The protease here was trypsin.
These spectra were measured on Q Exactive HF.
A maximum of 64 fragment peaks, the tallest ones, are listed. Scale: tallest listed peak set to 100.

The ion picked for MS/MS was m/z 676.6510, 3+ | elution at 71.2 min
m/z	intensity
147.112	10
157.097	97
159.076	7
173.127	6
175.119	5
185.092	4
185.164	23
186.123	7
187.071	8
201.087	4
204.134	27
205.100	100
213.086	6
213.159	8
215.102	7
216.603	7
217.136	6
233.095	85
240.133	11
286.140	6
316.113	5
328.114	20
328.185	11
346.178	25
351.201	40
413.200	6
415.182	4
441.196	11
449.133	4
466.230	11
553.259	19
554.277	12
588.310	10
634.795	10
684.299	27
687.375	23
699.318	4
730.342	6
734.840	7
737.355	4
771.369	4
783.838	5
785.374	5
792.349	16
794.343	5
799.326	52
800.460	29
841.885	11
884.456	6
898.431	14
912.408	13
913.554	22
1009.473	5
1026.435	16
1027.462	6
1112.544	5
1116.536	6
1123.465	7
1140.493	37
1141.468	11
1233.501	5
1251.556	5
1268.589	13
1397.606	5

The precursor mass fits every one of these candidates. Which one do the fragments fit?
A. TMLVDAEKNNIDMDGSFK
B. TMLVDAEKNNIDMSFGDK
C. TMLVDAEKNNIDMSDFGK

(C)

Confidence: secure
Fragment assignments:
mz,ion
147.112,y1
159.076,DA-CO internal
185.164,LV-CO internal
186.123,y2-H2O
187.071,DA internal
201.087,AE internal
204.134,y2
205.100,a2
213.159,LV internal
215.102,VD internal
233.095,b2
286.140,VDA internal
316.113,DAE internal
328.185,LVD internal
346.178,b3
351.201,y3
415.182,VDAE internal
449.133,DMSD internal
466.230,y4
553.259,y5
634.795,y11++
684.299,y6
699.318,y12++
734.840,y13++
783.838,y14-NH3++
792.349,y14++
799.326,y7
841.885,y15++
898.431,y16++
912.408,y8
1116.536,b10
1123.465,y10-NH3
1140.493,y10
1251.556,y11-NH3
1268.589,y11
Probable co-eluting peptide: DPDLLIVSQPTR [z=2] - y1 175.119, b2 213.086, b3 328.114, b4 441.196, b5 554.277, y5 588.310, y6 687.375, y7 800.460